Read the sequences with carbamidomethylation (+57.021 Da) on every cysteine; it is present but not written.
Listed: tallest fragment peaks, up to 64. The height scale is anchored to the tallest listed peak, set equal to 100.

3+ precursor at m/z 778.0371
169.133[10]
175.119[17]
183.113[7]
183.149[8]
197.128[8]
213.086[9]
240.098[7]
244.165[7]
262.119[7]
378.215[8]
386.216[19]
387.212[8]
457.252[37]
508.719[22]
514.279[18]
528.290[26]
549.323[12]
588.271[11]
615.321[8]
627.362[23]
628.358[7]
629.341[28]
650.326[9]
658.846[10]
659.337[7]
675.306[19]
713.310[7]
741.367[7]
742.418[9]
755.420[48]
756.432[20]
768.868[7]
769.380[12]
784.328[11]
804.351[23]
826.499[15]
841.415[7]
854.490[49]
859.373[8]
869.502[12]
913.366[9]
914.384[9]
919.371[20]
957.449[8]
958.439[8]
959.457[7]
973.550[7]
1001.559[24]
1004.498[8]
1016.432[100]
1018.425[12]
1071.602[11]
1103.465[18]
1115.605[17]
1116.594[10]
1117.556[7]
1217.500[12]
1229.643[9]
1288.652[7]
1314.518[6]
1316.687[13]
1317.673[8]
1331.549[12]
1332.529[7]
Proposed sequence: (+26.02)-RSPFLQVFNNSPDESSYYR - likely
Observed mass: 2331.089 Da
Fragment annotation: 175.119 [y1], 588.271 [y4], 675.306 [y5], 804.351 [y6], 919.371 [y7], 1016.432 [y8], 508.719 [y8²⁺], 1103.465 [y9], 1217.500 [y10], 1331.549 [y11], 514.279 [b4], 627.362 [b5], 755.420 [b6], 378.215 [b6²⁺], 854.490 [b7], 1001.559 [b8], 1115.605 [b9], 1229.643 [b10], 615.321 [b10²⁺], 1316.687 [b11], 658.846 [b11²⁺], 1314.518 [y11-NH3], 650.326 [b11-NH3²⁺], 826.499 [a7], 213.086 [PD internal], 262.119 [FN internal]

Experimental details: Sample species: Mus musculus. Conditions of this sample: strain: C57BL/6; material: jejunum enterocytes. Digestion was done with trypsin. Ion dissociation was performed by HCD.